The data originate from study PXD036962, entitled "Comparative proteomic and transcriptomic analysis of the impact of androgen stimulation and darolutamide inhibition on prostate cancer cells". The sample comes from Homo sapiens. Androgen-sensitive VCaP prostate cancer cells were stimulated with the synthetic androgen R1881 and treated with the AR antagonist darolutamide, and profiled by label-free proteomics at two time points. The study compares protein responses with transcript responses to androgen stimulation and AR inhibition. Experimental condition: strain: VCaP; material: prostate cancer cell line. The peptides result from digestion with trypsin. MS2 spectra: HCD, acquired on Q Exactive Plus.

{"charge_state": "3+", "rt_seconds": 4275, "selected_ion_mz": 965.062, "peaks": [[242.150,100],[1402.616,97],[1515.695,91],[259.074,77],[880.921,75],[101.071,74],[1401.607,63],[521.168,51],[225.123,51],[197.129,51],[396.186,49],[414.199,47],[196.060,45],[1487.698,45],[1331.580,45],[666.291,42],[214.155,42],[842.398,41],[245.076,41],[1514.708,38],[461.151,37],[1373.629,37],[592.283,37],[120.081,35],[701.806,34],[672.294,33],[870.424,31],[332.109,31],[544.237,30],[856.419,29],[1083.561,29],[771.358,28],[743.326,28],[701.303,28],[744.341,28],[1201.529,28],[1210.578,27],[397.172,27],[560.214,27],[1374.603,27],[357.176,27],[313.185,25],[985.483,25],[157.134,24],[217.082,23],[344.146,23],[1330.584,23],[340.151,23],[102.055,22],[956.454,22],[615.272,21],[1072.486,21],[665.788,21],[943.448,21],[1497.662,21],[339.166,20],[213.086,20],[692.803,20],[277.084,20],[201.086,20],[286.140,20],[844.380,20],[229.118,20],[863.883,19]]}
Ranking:
1. EM(ox)FDAEYDEGESTYFDDLKGEMQK 60%
Precursor neutral mass: 2892.164 Da
What each peak is: imm Q 101.071; a1 102.055; imm F 120.081; b2-CH4SO 213.086; b2-H2O 259.074; b2 277.084; b4-H2O 521.168; y5 592.283; y10 1210.578; y11 1373.629